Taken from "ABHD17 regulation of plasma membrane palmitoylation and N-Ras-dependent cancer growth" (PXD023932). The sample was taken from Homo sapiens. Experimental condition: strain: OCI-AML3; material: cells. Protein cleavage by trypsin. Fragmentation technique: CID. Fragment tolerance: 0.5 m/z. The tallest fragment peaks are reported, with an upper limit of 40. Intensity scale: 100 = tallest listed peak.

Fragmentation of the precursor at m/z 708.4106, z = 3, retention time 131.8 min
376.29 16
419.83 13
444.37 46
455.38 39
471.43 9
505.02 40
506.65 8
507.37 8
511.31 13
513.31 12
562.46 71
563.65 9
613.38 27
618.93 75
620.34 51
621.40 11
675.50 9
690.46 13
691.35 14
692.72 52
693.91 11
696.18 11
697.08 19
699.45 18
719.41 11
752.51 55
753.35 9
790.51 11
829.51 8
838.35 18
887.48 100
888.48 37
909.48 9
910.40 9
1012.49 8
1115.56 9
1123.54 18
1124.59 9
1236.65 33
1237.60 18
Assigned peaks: 376.29 y1; 419.83 b7^2; 444.37 y6^2; 455.38 b8^2; 505.02 b9^2; 562.46 b10^2; 613.38 b4; 618.93 b11^2; 620.34 y3; 621.40 y3 13C; 719.41 y4; 752.51 b14^2; 790.51 y5; 838.35 b7; 887.48 y6; 888.48 y6 13C; 909.48 b8; 1115.56 y8; 1123.54 b10; 1124.59 b10 13C; 1236.65 b11; 1237.60 b11 13C
Proposed peptide: (+229.16)-GVNLPGAAVDLPAVS(+27.99)EK(+229.16) (strong)
Modifications: a TMT 6/10/11-plex tag on the N-terminus, formylation on S15 and a TMT 6/10/11-plex tag on K17
Calculated mass: 2122.2040 Da
Precursor mass error: +2.8 ppm
Matched intensity: 75%
Cleavages seen: 10 of 16
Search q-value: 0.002
Protein: Pyruvate kinase PKM (PKM, P14618)
Location: 208-224
Precursor neutral mass: 2122.210 Da
Stretches of unproven order: G1-L4, P5-A7, S15-E16